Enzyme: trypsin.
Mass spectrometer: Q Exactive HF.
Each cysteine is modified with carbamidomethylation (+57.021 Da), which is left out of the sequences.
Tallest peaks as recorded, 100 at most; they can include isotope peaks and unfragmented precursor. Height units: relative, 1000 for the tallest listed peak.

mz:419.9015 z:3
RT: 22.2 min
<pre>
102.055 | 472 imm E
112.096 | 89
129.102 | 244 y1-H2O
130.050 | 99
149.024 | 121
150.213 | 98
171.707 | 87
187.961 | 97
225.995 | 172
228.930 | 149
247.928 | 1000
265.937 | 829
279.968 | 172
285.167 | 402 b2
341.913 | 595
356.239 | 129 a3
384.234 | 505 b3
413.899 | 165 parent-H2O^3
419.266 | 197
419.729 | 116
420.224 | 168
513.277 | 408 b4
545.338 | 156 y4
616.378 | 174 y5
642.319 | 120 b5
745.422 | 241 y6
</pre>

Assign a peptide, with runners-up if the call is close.
RQVEEAERLK
Estimated probability: 0.99

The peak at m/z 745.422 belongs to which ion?
m/z 745.422, ion y6, the last 6 residues (EAERLK), charge 1+.

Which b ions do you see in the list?
b2, b3, b4 and b5.

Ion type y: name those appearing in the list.
y4, y5 and y6.